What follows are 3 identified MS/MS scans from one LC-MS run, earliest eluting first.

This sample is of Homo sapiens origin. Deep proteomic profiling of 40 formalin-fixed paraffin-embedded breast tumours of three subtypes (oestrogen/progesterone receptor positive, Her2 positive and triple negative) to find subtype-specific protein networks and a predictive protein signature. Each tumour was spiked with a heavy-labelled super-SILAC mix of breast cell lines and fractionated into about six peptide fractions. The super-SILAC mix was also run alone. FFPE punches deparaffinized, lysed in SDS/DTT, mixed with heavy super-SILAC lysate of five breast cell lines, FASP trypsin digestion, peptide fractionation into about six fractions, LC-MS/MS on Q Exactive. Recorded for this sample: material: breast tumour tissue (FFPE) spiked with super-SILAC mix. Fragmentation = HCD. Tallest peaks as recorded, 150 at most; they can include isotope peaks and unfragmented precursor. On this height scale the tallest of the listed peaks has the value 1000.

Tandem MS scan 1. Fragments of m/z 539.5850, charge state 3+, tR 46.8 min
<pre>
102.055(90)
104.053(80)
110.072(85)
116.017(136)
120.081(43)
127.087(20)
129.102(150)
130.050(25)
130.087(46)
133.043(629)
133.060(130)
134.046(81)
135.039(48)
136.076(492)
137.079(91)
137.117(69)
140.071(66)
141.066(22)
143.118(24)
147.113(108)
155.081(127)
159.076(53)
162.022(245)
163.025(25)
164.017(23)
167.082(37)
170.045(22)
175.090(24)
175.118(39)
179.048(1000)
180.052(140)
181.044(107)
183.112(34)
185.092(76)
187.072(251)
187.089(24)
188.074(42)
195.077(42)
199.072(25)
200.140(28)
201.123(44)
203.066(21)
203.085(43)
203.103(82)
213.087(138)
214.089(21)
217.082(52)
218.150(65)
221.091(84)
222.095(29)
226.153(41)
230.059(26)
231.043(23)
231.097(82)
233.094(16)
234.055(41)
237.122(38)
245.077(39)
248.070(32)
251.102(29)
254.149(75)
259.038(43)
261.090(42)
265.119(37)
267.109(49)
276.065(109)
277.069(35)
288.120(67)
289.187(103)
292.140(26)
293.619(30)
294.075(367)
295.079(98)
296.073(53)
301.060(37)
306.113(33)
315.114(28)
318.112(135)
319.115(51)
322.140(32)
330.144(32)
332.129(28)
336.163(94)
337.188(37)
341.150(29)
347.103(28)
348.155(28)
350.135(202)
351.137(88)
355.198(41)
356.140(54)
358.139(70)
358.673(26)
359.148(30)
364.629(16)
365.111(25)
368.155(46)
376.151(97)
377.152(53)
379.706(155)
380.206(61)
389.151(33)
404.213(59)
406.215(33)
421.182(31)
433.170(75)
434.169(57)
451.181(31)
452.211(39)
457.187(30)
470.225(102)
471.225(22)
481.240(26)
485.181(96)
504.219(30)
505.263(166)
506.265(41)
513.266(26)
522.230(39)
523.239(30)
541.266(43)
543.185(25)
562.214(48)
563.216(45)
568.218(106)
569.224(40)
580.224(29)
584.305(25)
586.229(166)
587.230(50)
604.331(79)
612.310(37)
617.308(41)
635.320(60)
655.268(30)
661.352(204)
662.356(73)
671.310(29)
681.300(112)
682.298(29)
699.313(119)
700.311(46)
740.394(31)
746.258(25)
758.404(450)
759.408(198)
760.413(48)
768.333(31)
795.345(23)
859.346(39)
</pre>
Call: AM(ox)HETLC(cam)PGVTDAAK
Confidence: 99%
Chemical formula: C66H109N19O24S2; Explained intensity: 40%; Organism: Homo sapiens
Annotation: immonium E (102.055) | immonium M (104.053) | immonium H (110.072) | y_1-H2O (129.102) | y_1-NH3 (130.087) | immonium C(cam) (133.043) | immonium C(cam) 13C (134.046) | y_1 (147.113) | b_2-CH4SO (155.081) | y_2-H2O (200.140) | y_2-NH3 (201.123) | y_2 (218.150) | internal PGV (254.149) | internal TDA (288.120) | y_3 (289.187) | b_3-CH4SO (292.140) | b_5^2 (293.619) | internal C(cam)PG (315.114) | internal PGVT (355.198) | b_3 (356.140) | internal HET (368.155) | y_8^2 (379.706) | y_8^2 13C (380.206) | y_4 (404.213) | b_4-CH4SO (421.182) | a_4 (457.187) | internal PGVTD (470.225) | internal PGVTD 13C (471.225) | internal HETL (481.240) | b_4 (485.181) | y_5 (505.263) | y_5 13C (506.265) | b_5-CH4SO (522.230) | b_5-H2O (568.218) | b_5-H2O 13C (569.224) | b_5 (586.229) | b_5 13C (587.230) | y_6 (604.331) | y_7 (661.352) | y_7 13C (662.356) | b_6-H2O (681.300) | b_6-H2O 13C (682.298) | b_6 (699.313) | b_6 13C (700.311) | y_8-H2O (740.394) | y_8 (758.404) | y_8 13C (759.408) | y_8 13C2 (760.413) | b_7-CH4SO (795.345) | b_7 (859.346)

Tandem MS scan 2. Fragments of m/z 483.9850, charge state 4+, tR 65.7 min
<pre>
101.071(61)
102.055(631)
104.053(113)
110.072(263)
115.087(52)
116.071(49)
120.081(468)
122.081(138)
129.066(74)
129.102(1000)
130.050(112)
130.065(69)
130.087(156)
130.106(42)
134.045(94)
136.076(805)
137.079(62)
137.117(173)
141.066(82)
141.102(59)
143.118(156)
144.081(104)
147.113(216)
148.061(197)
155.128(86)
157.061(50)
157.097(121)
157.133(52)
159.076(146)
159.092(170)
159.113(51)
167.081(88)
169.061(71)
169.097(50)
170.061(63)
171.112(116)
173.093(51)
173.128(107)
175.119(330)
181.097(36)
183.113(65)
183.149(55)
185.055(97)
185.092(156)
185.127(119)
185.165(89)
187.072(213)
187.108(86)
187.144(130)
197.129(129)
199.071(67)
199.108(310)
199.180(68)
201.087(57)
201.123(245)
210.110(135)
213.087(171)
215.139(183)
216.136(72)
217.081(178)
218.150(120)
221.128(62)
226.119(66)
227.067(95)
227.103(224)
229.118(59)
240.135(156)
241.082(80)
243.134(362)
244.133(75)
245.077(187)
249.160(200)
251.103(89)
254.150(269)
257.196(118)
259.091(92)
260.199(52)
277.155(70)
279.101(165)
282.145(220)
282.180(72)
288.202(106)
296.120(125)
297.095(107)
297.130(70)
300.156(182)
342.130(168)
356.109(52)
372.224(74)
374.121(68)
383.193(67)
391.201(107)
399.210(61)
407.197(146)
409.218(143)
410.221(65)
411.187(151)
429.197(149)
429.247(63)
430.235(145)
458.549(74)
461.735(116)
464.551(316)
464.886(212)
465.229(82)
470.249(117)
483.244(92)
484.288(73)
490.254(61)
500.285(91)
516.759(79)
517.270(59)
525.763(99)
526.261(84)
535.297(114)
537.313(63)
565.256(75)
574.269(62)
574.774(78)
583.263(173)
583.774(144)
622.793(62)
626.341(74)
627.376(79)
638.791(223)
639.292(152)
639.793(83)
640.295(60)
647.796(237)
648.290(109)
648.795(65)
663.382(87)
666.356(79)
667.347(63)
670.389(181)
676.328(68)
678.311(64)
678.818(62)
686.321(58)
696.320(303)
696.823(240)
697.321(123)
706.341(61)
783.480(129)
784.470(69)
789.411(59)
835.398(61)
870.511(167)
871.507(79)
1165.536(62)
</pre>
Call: EGLELPEDEEEKKKME
Confidence: 99%
Chemical formula: C81H133N19O33S; Explained intensity: 27%
Annotation: a_1 (102.055) | immonium M (104.053) | y_1-H2O (130.050) | y_1 (148.061) | a_2 (159.076) | b_2-H2O (169.061) | b_2 (187.072) | y_2 (279.101) | b_3-H2O (282.145) | b_3 (300.156) | internal PED (342.130) | internal EDE-H2O (356.109) | internal EDE (374.121) | y_3 (407.197) | b_4-H2O (411.187) | b_4 (429.197) | y_11^3 (464.551) | y_11^3 13C (464.886) | y_8-H2O^2 (516.759) | y_8^2 (525.763) | y_8^2 13C (526.261) | y_4 (535.297) | y_9-H2O^2 (574.269) | y_9-H2O^2 13C (574.774) | y_10-H2O^2 (638.791) | y_10-H2O^2 13C (639.292) | y_10-H2O^2 13C2 (639.793) | y_10-H2O^2 13C3 (640.295) | y_10^2 (647.796) | y_5 (663.382) | y_11^2 (696.320) | y_11^2 13C (696.823) | y_11^2 13C2 (697.321) | y_9 (1165.536)

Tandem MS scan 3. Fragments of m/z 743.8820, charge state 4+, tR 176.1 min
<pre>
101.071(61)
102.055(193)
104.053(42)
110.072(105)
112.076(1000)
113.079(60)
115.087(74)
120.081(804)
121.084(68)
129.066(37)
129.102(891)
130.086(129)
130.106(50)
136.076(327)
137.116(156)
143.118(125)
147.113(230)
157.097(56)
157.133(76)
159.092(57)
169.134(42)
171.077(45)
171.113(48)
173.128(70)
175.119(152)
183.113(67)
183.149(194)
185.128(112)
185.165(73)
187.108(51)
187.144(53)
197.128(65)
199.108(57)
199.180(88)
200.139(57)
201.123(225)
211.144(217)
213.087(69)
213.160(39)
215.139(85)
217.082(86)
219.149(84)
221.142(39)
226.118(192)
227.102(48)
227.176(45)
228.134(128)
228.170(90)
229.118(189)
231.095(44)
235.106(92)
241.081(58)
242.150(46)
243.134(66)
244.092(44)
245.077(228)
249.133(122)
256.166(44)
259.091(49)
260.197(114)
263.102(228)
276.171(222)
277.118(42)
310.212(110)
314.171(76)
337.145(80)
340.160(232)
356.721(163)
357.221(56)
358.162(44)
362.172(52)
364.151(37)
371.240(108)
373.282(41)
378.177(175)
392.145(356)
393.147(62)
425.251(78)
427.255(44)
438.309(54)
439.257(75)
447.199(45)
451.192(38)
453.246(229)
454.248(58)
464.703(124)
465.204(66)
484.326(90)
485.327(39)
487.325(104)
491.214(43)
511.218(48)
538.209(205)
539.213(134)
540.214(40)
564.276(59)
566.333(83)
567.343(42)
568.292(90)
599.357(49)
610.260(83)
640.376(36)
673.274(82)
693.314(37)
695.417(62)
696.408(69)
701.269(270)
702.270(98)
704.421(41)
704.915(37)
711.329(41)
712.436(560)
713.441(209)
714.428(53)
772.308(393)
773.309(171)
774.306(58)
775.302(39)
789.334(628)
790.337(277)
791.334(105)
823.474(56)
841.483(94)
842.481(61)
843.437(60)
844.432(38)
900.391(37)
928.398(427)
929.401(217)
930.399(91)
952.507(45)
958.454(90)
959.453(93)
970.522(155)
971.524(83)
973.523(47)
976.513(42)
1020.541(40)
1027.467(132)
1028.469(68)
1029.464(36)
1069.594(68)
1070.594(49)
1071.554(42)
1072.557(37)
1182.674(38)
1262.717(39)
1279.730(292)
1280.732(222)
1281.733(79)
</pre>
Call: (ac)-PHEC(cam)YAKVFDEFKPLVEEPQNLIK
Confidence: 90%
Chemical formula: C137H206N32O40S; Explained intensity: 53%; Organism: Homo sapiens
Annotation: immonium Q (101.071) | immonium E (102.055) | immonium H (110.072) | a_1 (112.076) | a_1 13C (113.079) | immonium F (120.081) | immonium F 13C (121.084) | y_1-H2O (129.102) | y_1-NH3 (130.086) | y_1-H2O 13C (130.106) | immonium Y (136.076) | y_1 (147.113) | y_3^2 (187.144) | a_2 (249.133) | y_2 (260.197) | internal PLV (310.212) | internal PQN (340.160) | y_6^2 (356.721) | y_6^2 13C (357.221) | internal VEE (358.162) | internal VFD (362.172) | y_3 (373.282) | a_3 (378.177) | internal FDE (392.145) | internal FDE 13C (393.147) | internal KPLV (438.309) | internal PLVE (439.257) | internal PQNL (453.246) | internal PQNL 13C (454.248) | b_7^2 (464.703) | b_7^2 13C (465.204) | y_4 (487.325) | internal VFDE (491.214) | internal FDEF (539.213) | internal FDEF 13C (540.214) | internal PQNLI (566.333) | y_12^2 (704.421) | y_6 (712.436) | y_6 13C (713.441) | y_7-H2O (823.474) | y_7 (841.483) | y_7 13C (842.481) | b_7 (928.398) | b_7 13C (929.401) | b_7 13C2 (930.399) | y_8-H2O (952.507) | y_8 (970.522) | y_8 13C (971.524) | y_16^2 (973.523) | b_8 (1027.467) | b_8 13C (1028.469) | b_8 13C2 (1029.464) | y_9 (1069.594) | y_9 13C (1070.594) | y_10 (1182.674) | y_11 (1279.730) | y_11 13C (1280.732) | y_11 13C2 (1281.733)